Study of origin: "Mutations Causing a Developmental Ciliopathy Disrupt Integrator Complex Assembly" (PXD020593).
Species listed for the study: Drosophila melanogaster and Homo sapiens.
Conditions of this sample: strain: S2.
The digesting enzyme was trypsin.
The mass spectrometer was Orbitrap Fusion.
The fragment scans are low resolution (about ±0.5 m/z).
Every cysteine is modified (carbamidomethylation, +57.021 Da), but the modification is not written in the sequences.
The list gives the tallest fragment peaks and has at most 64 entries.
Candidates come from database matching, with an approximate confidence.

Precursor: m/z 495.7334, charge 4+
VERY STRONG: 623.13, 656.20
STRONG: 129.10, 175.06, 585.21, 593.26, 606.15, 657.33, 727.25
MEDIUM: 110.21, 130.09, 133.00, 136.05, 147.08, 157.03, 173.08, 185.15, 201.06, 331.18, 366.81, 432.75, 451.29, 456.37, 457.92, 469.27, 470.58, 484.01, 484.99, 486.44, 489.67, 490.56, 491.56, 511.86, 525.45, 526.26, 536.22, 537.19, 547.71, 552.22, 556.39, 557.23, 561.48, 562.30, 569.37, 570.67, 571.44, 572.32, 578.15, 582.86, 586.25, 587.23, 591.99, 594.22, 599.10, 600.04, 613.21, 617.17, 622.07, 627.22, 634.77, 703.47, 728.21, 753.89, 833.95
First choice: IAECTHFEQHAATATHR, 99%
PTMs: only the fixed ones
Chemical formula: C83H126N28O27S
Calculated mass: 1978.9068 Da
Intensity explained: 35%
Bond coverage: 11 of 16
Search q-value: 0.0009
Source protein: Transcriptional adapter 2b (Ada2b, Q8I8V0)
Residues: 304-320
Stretches of unproven order: A2-E3, F7-Q9, A14-H16
Peak labels: a2 or y1-H2O = 157.03, y1 = 175.06, y8(2+) = 432.75, y4 = 484.01, y5 = 585.21, y16(3+) = 623.13, b10(2+) = 627.22, y11(2+) = 634.77, y6 = 656.20, y6 13C = 657.33, y12(2+) = 703.47, y7 = 727.25, y7 13C = 728.21, y13(2+) = 753.89, y14(2+) = 833.95